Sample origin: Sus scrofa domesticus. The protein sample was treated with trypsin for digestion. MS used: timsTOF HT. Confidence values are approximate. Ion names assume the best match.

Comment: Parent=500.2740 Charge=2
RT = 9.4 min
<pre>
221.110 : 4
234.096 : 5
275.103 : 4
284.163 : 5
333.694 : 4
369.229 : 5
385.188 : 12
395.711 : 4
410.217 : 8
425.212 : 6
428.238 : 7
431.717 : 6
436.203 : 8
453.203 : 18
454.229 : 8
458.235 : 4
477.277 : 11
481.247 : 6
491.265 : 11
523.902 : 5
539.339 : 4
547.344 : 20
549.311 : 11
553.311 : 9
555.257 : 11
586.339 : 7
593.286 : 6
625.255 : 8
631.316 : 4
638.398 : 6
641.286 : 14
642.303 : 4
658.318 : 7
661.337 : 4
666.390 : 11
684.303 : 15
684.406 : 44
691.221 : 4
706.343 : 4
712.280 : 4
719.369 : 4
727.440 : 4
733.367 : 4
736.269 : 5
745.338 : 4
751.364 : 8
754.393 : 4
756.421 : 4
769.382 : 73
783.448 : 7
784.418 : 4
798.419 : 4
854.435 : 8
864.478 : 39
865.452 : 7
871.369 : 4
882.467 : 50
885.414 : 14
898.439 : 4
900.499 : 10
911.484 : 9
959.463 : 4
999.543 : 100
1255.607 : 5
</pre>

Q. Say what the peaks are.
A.
333.694	y6-H2O++
425.212	a4
453.203	b4
491.265	precursor-H2O++
547.344	y5
641.286	b6
666.390	y6-H2O
684.406	y6
751.364	b7-H2O
769.382	b7
882.467	b8
999.543	precursor

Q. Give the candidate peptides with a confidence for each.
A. SEVHTSKLV
Estimated confidence: confident, 99%
Not ruled out: none found

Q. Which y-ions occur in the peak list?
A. y5 and y6.

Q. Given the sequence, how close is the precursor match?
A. The m/z should be 500.2771 in theory, so the error is -6.2 ppm.